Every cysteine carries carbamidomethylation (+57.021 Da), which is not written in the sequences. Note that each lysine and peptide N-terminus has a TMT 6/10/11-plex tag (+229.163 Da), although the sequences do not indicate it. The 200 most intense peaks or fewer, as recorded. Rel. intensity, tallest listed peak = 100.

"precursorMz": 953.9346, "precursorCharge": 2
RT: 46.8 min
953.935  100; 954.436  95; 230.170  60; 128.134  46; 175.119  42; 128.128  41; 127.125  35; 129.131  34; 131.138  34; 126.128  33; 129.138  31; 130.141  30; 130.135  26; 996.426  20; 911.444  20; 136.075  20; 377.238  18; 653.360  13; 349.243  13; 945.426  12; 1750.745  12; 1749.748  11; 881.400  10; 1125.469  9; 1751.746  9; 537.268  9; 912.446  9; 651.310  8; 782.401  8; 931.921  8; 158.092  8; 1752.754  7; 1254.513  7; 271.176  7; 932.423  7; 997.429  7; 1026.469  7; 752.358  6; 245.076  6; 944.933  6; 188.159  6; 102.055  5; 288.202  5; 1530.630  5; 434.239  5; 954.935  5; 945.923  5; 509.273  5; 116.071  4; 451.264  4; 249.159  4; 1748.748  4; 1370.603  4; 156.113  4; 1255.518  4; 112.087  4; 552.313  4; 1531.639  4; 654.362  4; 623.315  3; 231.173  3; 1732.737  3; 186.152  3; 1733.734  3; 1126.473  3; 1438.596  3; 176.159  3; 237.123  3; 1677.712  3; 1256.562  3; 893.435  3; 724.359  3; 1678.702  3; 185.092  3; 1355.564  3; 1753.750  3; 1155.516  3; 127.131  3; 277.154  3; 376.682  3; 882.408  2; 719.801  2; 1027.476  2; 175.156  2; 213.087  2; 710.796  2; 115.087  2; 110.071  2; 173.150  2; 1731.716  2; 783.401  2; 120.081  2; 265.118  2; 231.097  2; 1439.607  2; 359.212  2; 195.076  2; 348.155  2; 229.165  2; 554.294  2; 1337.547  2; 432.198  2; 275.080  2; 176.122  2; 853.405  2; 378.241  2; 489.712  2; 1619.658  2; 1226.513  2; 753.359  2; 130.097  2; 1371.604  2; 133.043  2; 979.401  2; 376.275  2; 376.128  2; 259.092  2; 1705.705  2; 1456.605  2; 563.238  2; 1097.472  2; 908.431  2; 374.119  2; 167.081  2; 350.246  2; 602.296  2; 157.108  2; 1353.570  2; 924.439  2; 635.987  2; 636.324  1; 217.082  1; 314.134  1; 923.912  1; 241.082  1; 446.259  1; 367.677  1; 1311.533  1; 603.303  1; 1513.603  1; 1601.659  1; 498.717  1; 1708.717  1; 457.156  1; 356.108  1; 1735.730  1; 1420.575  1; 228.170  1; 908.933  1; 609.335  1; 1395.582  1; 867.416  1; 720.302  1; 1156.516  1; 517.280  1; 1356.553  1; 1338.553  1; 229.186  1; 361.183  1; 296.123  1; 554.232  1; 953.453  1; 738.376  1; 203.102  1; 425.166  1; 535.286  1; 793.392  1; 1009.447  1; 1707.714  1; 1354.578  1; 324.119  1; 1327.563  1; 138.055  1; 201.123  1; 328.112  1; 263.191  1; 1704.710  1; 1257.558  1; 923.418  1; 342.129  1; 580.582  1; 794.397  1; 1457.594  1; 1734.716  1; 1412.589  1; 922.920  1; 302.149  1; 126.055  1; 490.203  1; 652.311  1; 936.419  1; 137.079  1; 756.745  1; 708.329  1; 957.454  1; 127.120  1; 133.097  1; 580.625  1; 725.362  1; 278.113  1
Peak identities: precursor^2+ at 953.935, precursor^2+ M+1 at 954.436, tag ion at 230.170, reporter ion at 128.134, y1 at 175.119, reporter ion at 128.128, reporter ion at 127.125, reporter ion at 129.131, reporter ion at 131.138, reporter ion at 126.128, reporter ion at 129.138, reporter ion at 130.141, reporter ion at 130.135, b6 at 996.426, y7 at 911.444, Y immonium at 136.075, b1 at 377.238, y5 at 653.360, a1 at 349.243, precursor-17^2+ at 945.426, b5 at 881.400, b7 at 1125.469, b2 at 537.268, y7 M+1 at 912.446, b3 at 651.310, y6 at 782.401, y1-17 at 158.092, b8 at 1254.513, y2-17 at 271.176, b6 M+1 at 997.429, y8 at 1026.469, b4 at 752.358, int. ED at 245.076, precursor-18^2+ at 944.933, E immonium at 102.055, y2 at 288.202, y12 at 1530.630, y3-17 at 434.239, precursor^2+ M+2 at 954.935, precursor-17^2+ M+1 at 945.923, a2 at 509.273, y3 at 451.264, int. YL-28 at 249.159, y11 at 1370.603, b8 M+1 at 1255.518, R-17 immonium at 112.087, y4 at 552.313, y12 M+1 at 1531.639, y5 M+1 at 654.362, a3 at 623.315, tag ion M+1 at 231.173, b7 M+1 at 1126.473, b10-18 at 1438.596, int. TY-28 at 237.123, y10 at 1256.562, y7-18 at 893.435, a4 at 724.359, int. TT-18 at 185.092, b9 at 1355.564, y9 at 1155.516, reporter ion at 127.131, int. YL at 277.154, b5 M+1 at 882.408, y8 M+1 at 1027.476, int. TE-18 at 213.087, y6 M+1 at 783.401, F immonium at 120.081, int. TY at 265.118, int. TE at 231.097, b10-18 M+1 at 1439.607, b9-18 at 1337.547, int. CN at 275.080, y1 M+1 at 176.122, a5 at 853.405, b1 M+1 at 378.241, b11 at 1619.658, a8 at 1226.513, b4 M+1 at 753.359, y11 M+1 at 1371.604, C(cam) immonium at 133.043, b6-17 at 979.401, int. CNT at 376.128, int. EE at 259.092, b10 at 1456.605, a7 at 1097.472, int. EDE at 374.119, a1 M+1 at 350.246, y1-18 at 157.108, y11-17 at 1353.570, int. ED-28 at 217.082, int. EE-18 at 241.082, y12-17 at 1513.603, b11-18 at 1601.659, int. EDE-18 at 356.108, y9 M+1 at 1156.516, b9-18 M+1 at 1338.553, int. TT at 203.102, y4-17 at 535.286, y8-17 at 1009.447, y11-17 M+1 at 1354.578, a9 at 1327.563, y10 M+1 at 1257.558, b3 M+1 at 652.311, Y immonium M+1 at 137.079, reporter ion at 127.120, a4 M+1 at 725.362
Candidates:
#1 FCNTEDEETTYLR (prob. 0.99)
Formula: C78[13C]4H124N19[15N]O30S; Explained intensity: 84%; Taxon: Mus musculus; Order taken from the database: none

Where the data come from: The sample was sourced from Mus musculus. Recorded for this sample: material: CD4+ T cell blasts; extract: streptavidin affinity purification; mixed: p110δ-AviTag vs control pull-down, unstimulated vs TCR-stimulated. Proteins were proteolysed with trypsin. Fragmentation was carried out by HCD, with Q Exactive Plus as the instrument.